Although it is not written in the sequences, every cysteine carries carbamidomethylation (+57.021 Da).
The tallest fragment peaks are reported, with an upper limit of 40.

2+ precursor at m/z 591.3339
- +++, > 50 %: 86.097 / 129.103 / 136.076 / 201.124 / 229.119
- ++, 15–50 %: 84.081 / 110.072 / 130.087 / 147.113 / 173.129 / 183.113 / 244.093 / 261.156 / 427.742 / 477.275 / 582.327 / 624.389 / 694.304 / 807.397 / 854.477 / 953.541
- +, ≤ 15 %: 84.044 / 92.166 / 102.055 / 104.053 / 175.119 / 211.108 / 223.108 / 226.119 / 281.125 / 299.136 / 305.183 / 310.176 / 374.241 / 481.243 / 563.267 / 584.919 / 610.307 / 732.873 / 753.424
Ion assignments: 147.113 = y1 +K, 261.156 = y2 +N, 374.241 = y3 +I, 624.389 = y5 +HL, 753.424 = y6 +E, 854.477 = y7 +T, 427.742 = y7(2+), 953.541 = y8 +V, 477.275 = y8(2+), 229.119 = b2 +EV, 129.103 = y1-H2O, 130.087 = y1-NH3, 211.108 = b2-H2O, 310.176 = b3-H2O, 102.055 = a1, 201.124 = a2, 582.327 = prec-H2O(2+), 481.243 = int. TEHL, 84.044 = immonium E-H2O, 84.081 = immonium K-NH3, 86.097 = immonium L/I, 110.072 = immonium H
Peptide call: EVVTEHLINK
Match probability: 99%
Other candidates: n/a
Elemental formula: C52H88N14O17
Mass error: +6.8 ppm
Intensity explained: 68%
Bond coverage: 7 of 9
Neutral mass: 1180.653 Da
Looks chimeric with: GDAMIMEETGK/2 at m/z 591.26, with 244.093 = b3, 305.183 = y3, 563.267 = y5, 807.397 = y7

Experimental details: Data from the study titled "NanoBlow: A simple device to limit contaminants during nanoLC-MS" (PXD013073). The sample was obtained from Mus musculus. Conditions of this sample: material: brain tryptic digest; dose: 100 ng peptide injected. The protease here was trypsin. Measured on Q Exactive (HCD).